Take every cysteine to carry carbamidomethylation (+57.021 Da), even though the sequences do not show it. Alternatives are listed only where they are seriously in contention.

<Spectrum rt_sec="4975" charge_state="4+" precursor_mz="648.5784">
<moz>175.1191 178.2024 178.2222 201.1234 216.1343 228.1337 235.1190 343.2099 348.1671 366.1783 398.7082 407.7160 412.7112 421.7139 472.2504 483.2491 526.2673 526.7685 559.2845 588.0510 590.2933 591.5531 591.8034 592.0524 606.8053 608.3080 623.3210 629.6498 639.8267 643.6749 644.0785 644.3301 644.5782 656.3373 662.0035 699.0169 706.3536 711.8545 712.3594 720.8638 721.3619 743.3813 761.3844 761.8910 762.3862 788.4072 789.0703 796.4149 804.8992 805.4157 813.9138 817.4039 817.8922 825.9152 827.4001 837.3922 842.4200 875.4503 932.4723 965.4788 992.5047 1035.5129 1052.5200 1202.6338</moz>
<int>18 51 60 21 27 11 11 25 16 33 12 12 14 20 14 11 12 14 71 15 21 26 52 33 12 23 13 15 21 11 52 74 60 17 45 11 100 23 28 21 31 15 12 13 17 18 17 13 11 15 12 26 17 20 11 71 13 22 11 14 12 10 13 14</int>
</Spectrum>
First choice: EVHLEPHVQEIEVSKMFSEPAR 99%
PTMs: none; Elemental formula: C114H179N31O36S; Precursor mass error: -0.2 ppm; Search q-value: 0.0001
Ions assigned: 175.1191 is y1; 201.1234 is a2; 216.1343 is int SK; 228.1337 is int VQ; 235.1190 is int PH; 343.2099 is y3; 348.1671 is b3-H2O; 366.1783 is b3; 412.7112 is b7-H2O++; 421.7139 is b7++; 472.2504 is y4; 483.2491 is y8++; 526.2673 is b9-H2O++; 526.7685 is y9++; 559.2845 is y5; 590.2933 is b5-H2O; 591.5531 is y20++++; 591.8034 is y20++++ isotope; 592.0524 is y20++++ 2nd isotope; 608.3080 is b5; 629.6498 is y16+++; 644.0785 is p-H2O++++; 644.3301 is p-NH3++++; 644.5782 is p-NH3++++ isotope; 656.3373 is b11++; 662.0035 is y17+++; 706.3536 is y6; 711.8545 is b12-H2O++; 712.3594 is b12-NH3++; 720.8638 is b12++; 721.3619 is b12++ isotope; 761.3844 is b13-H2O++; 761.8910 is y13++; 762.3862 is y13++ isotope; 788.4072 is y20+++; 804.8992 is b14-H2O++; 813.9138 is b14++; 817.4039 is y14-NH3++; 825.9152 is y14++; 837.3922 is y7; 842.4200 is b7; 875.4503 is y15++; 965.4788 is y8; 992.5047 is y17++; 1035.5129 is y9-NH3; 1052.5200 is y9

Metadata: The sample material stems from Macaca mulatta. Recorded for this sample: material: depleted plasma; health: cortical injury of primary motor cortex; time: 14 days after injury (before second infusion). Proteins were proteolysed with trypsin. The instrument was Orbitrap Fusion Lumos, and the fragmentation method was HCD.